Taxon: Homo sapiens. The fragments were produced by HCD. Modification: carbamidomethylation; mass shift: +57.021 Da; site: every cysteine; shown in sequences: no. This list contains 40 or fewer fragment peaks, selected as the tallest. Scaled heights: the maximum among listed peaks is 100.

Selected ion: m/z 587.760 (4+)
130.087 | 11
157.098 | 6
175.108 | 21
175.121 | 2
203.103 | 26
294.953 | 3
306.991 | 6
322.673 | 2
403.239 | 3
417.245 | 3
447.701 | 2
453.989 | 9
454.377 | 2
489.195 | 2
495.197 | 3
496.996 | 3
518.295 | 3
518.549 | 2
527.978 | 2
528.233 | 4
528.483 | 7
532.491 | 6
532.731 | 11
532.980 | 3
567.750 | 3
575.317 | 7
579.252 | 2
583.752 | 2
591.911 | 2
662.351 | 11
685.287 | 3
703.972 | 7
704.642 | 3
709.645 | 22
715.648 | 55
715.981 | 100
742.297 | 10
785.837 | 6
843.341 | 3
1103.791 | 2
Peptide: TTPSSNHSFHTGNDSDSGTLER selected as M+1
Certainty: fair, 75%
Not ruled out: TTPSSNHSFHTGN[Deamidated]DSDSGTLER [speculative, 5%]; TTPSSN[Deamidated]HSFHTGNDSDSGTLER [speculative, 5%]
Measured neutral mass: 2347.011 Da (M+1 peak)
Assignments (top candidate): a2 175.108 | y1 175.121 | b2 203.103 | y6-H2O(2+) 322.673 | y3 417.245 | y4 518.295 | y5 575.317 | y6 662.351 | y20(3+) 715.648 | y20(3+) M+1 715.981 | b15(2+) 785.837 | b16(2+) 843.341